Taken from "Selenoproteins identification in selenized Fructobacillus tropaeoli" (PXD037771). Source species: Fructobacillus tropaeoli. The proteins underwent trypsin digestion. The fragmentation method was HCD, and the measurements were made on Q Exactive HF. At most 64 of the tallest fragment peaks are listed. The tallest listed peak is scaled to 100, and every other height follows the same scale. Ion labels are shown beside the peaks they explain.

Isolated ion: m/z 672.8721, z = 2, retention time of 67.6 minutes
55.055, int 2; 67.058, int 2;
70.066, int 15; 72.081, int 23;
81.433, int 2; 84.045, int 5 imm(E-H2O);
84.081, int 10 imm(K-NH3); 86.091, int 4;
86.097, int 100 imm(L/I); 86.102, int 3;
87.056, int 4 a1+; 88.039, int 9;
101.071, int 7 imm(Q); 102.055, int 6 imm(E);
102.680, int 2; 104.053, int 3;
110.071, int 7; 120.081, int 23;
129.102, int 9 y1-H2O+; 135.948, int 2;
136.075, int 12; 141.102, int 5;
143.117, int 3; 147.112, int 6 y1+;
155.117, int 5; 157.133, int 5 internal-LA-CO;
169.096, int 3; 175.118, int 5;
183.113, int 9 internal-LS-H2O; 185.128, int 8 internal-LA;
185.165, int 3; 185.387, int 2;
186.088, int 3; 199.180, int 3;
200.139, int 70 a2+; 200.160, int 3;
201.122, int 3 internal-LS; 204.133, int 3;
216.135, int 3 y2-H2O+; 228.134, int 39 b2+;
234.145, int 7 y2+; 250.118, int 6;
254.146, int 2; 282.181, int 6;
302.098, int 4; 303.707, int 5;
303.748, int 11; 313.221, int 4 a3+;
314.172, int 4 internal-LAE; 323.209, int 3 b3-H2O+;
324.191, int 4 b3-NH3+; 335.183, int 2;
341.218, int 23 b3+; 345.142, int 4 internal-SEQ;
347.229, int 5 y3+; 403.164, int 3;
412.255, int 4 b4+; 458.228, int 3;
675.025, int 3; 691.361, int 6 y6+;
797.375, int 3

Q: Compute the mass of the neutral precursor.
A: The m/z less the proton mass (1.00728), all multiplied by 2, is 1343.730 Da.

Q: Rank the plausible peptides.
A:
  NLLAELSEQISK, probability 99%

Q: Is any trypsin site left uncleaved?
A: Zero missed sites.

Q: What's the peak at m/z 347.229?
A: That peak, m/z 347.229, is y3+: the last 3 residues (ISK), charge 1+.